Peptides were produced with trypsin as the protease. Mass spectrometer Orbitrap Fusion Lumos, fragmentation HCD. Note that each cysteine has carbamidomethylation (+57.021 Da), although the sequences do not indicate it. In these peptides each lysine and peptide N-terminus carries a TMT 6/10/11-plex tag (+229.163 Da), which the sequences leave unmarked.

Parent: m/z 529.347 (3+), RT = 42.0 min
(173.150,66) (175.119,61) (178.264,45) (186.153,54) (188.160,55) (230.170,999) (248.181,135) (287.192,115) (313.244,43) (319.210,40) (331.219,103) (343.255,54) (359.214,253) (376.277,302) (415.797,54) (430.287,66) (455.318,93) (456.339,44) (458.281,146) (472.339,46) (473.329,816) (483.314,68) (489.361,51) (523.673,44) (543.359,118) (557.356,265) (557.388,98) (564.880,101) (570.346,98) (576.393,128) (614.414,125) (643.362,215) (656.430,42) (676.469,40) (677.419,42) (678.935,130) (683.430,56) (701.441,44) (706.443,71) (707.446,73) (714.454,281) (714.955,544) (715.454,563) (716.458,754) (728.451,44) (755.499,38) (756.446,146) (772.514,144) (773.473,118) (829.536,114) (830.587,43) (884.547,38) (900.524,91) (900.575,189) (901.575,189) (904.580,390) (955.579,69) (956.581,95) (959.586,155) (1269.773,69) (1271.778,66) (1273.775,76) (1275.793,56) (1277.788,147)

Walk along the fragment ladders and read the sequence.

From precursor m/z 529.347 and charge 3+, the neutral mass comes to 1585.019 Da.

The y series is read from the C-terminus and starts from water plus a proton (19.018):
y1 376.277: +357.259 = K(+229.16)
y2 473.329: +97.052 = P
y3 830.587: +357.258 = K(+229.16)
Gap from the last y ion to MH+: 755.44 = a stretch that the mass alone does not identify

The b-ion series, read from the N-terminus, with a start of 1.007 (one proton):
b1 359.214: +358.207 = E with the terminal +229.16
b2 458.281: +99.067 = V
b4 643.362: +185.081 = possibly A + N, or G + Q
b5 756.446: +113.084 = L/I
(MH+ - H2O) less the final b ion: 811.57 = a stretch that the mass alone does not identify

These steps get as far as EV<185.081>LKPK, leaving the gaps open. L = Leu or Ile.

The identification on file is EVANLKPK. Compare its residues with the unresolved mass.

AN weighs 185.080, for the gap of 185.081.
Its calculated mass is 1585.017 Da, and the precursor gives 1585.019.

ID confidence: 0.99
Assigned peaks: {"cleaved tag": 230.170, "a1": 331.219, "b1": 359.214, "y1": 376.277, "y3++": 415.797, "a2": 430.287, "y2-H2O": 455.318, "b2": 458.281, "y4++": 472.339, "y2": 473.329, "prec-NH3+++": 523.673, "b6++": 557.356, "y6++": 564.880, "y7++": 614.414, "b4": 643.362, "internal-ANLK": 656.430, "a5": 728.451, "b5": 756.446, "y3": 830.587}